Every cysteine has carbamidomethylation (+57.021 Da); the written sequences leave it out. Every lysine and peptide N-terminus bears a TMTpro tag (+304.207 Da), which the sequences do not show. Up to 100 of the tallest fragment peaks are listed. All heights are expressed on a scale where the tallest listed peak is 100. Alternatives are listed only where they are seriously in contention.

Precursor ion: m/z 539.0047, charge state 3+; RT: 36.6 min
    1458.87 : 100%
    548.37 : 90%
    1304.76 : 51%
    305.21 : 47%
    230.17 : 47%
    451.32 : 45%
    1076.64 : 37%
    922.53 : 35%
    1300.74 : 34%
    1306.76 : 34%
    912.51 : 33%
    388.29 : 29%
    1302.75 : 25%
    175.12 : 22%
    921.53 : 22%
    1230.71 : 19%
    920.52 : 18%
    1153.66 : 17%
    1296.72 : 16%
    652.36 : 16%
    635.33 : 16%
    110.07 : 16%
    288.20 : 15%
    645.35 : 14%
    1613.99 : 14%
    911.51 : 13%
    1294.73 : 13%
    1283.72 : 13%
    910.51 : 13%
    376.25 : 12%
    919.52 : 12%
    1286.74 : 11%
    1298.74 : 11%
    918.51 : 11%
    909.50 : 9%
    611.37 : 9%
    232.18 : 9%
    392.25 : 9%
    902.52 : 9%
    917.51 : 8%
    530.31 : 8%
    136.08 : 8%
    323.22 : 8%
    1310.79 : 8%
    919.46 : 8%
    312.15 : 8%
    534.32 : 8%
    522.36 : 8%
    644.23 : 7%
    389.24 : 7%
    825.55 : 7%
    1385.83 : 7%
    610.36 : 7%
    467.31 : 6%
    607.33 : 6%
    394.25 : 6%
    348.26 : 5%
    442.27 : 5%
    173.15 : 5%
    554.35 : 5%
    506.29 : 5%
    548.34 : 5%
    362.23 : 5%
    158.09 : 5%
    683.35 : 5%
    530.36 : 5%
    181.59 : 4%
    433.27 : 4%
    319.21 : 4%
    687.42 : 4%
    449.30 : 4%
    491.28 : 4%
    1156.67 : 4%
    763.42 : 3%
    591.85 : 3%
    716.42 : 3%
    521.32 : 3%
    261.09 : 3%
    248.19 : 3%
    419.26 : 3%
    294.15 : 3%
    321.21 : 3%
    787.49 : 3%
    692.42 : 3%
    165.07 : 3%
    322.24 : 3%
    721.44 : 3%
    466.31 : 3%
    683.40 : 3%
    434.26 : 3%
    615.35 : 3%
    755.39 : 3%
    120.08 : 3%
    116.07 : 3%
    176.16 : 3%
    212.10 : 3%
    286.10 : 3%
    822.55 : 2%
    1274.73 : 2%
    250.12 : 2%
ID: GGSEKPK
Probability correct: 0.90
Chemical formula: C53[13C]21H126N12[15N]6O20; Precursor error: +0.0 ppm; Intensity explained: 18%; Measured neutral mass: 1613.992 Da; Order taken from the database: none
Assignments: intact tag 305.21, b1+ 362.23, b2+ 419.26, y1+ 451.32, b3+ 506.29, y2-H2O+ 530.36, b5++ 534.32, y2+ 548.37, a4+ 607.33, b4+ 635.33

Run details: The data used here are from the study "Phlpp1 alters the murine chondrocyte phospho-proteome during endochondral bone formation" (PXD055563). Sample organism: Mus musculus. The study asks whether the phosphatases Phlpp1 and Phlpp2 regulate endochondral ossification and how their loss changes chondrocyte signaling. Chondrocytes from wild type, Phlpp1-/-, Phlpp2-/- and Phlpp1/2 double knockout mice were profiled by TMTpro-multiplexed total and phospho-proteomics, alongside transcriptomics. The sample: material: chondrocytes; extract: total protein (unenriched); fraction: 11. Cleaved with trypsin. Instrument | Orbitrap Fusion Lumos.